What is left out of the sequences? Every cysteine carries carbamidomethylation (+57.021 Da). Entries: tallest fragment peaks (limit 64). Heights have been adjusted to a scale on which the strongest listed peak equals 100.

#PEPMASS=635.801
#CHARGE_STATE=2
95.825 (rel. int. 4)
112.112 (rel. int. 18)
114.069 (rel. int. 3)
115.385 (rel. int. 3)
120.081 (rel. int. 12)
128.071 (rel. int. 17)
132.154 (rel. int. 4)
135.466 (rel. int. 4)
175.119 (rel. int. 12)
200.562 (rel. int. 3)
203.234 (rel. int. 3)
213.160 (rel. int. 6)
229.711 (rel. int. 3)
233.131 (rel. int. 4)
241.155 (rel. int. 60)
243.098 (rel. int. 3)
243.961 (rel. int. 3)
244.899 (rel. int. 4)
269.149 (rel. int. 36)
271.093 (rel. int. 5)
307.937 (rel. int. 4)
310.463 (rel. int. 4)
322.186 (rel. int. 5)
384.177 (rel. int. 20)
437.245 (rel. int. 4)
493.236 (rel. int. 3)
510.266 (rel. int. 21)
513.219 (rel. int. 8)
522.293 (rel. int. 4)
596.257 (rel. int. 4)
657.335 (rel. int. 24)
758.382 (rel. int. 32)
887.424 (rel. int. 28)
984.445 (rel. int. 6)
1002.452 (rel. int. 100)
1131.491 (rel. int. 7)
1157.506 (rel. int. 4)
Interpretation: [+26.0157]-IEDETFSTFR, probability 75%
Measured neutral mass: 1269.587 Da
Annotation:
175.119,y1 +R
322.186,y2 +F
510.266,y4 +ST
657.335,y5 +F
758.382,y6 +T
887.424,y7 +E
1002.452,y8 +D
1131.491,y9 +E
269.149,b2 +[+26.0157]-IE
384.177,b3 +D
513.219,b4 +E
493.236,y4-17
984.445,y8-18
596.257,b5-18
112.112,a1
241.155,a2
120.081,imm(F)

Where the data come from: Species of origin: Candidatus Nitrosocaldus cavascurensis. Experimental condition: material: cell membrane fraction; medium: freshwater medium with 1 mM ammonium chloride and 1 mM pyruvate; setting: bioreactor batch culture at 68 °C, pH 7.0; extract: n-dodecyl-beta-D-maltoside solubilized membrane proteins, blue-native PAGE gel bands. Digestion was done with trypsin. Instrument used: Q Exactive HF. Peaks come from MaxQuant's processed lists, in which most multiply charged fragments are given as 1+.